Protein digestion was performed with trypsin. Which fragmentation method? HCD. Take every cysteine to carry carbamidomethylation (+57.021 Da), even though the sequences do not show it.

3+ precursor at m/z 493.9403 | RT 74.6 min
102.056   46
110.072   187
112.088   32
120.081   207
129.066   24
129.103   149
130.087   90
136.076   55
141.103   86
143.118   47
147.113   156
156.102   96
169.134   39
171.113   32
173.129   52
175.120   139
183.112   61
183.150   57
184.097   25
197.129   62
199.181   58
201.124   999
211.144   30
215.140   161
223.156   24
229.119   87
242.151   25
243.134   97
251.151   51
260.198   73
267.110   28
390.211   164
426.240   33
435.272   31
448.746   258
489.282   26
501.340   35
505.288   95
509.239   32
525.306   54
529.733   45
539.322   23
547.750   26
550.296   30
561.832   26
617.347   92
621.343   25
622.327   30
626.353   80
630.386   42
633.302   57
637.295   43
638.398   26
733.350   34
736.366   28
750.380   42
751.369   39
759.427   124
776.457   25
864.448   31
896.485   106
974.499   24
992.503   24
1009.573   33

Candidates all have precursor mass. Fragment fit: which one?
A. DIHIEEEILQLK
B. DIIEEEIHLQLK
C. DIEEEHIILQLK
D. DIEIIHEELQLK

D

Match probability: 99%
Peaks accounted for:
102.056 immonium E
110.072 immonium H
129.103 y1-H2O
130.087 y1-NH3
147.113 y1
201.124 a2
215.140 internal IE-CO
223.156 internal IH-CO
229.119 b2
242.151 internal LQ
243.134 internal IE
251.151 internal IH
260.198 y2
267.110 internal HE
448.746 y7++
501.340 y4
505.288 y8++
509.239 internal IHEE
561.832 y9++
617.347 y10-H2O++
626.353 y10++
630.386 y5
759.427 y6
896.485 y7
1009.573 y8